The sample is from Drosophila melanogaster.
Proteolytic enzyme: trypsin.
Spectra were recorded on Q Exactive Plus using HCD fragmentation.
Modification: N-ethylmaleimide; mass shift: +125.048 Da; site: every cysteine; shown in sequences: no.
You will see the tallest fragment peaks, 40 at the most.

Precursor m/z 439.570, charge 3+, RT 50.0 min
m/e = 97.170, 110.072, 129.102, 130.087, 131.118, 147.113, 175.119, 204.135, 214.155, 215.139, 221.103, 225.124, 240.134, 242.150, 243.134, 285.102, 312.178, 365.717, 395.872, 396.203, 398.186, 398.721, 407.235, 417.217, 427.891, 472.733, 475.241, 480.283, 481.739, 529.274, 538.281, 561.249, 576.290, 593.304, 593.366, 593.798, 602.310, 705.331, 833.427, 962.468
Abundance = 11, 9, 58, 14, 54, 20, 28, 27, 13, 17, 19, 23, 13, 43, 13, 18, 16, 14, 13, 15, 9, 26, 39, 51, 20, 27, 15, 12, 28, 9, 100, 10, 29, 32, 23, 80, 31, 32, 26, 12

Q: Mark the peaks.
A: 538.281 = y(8)++, 593.798 = y(9)-NH3++, 417.217 = y(6)++, 242.150 = b(2), 593.304 = y(9)-H2O++, 705.331 = y(5), 602.310 = y(9)++, 576.290 = y(4), 175.119 = y(1), 481.739 = y(7)++, 472.733 = y(7)-H2O++, 833.427 = y(6), 225.124 = b(2)-NH3, 215.139 = IE-CO internal, 312.178 = y(2), 475.241 = y(3), 214.155 = a(2), 243.134 = IE internal, 962.468 = y(7), 110.072 = immonium H, 529.274 = y(8)-H2O++

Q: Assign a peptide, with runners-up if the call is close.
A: LQIEKETYHR
Assignment confidence: 99%

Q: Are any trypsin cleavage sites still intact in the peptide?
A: n = 1; after K5.

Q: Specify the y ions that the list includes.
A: y1, y2, y3, y4, y5, y6, y7, y8 and y9.